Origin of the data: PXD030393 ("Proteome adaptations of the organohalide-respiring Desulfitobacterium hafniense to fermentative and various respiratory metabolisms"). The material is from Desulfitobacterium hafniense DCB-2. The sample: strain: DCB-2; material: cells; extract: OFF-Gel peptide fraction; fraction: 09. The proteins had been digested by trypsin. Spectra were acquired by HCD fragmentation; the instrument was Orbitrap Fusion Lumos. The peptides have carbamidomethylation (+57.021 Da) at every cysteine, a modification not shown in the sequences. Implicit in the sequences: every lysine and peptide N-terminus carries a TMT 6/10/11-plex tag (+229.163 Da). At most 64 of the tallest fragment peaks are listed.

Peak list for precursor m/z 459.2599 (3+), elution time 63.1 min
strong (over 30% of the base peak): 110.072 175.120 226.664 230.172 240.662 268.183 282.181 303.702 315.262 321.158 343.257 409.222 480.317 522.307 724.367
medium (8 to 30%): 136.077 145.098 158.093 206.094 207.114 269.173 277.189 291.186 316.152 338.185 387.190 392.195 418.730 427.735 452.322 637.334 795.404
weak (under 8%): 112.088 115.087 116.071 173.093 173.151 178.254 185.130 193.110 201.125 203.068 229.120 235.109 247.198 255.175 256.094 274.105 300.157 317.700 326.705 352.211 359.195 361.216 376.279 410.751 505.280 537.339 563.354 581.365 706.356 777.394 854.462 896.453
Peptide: LHTASDLAYR (confidence 0.99)
PTMs: only the fixed ones; Calculated mass: 1374.7459 Da; Precursor mass error: +8.7 ppm; Bonds covered: 9 of 9; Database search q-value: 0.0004; Source protein: Putative transcriptional regulator, ArsR family (Dhaf_1616, B8FPD9); Measured neutral mass: 1374.758 Da
Peak labels: b_1 343.257, y_4 522.307, b_2 480.317, imm. H 110.072, b_2(2+) 240.662, intact tag 230.172, b_3-H2O(2+) 282.181, y_6 724.367, y_1 175.120, a_1 315.262, y_3 409.222, y_2-NH3 321.158, imm. Y 136.077, y_7 795.404, b_3(2+) 291.186, y_5 637.334, a_2 452.322, y_1-NH3 158.093, y_2 338.185, int TA-CO 145.098, int SDL 316.152, int AY-CO 207.114, b_6-H2O(2+) 418.730, y_3-NH3 392.195, int ASDL 387.190, b_6(2+) 427.735, int ASD 274.105, int DL-CO 201.125, y_8 896.453, int AY 235.109, int TA 173.093, int ASD-H2O 256.094, int DL 229.120, b_6 854.462, b_4(2+) 326.705, b_4-H2O(2+) 317.700, int DLA 300.157, b_5-H2O(2+) 361.216, y_4-NH3 505.280, b_3-H2O 563.354, int SD 203.068, b_3 581.365, y_6-H2O 706.356, y_7-H2O 777.394, imm. R-NH3 112.088, int LA 185.130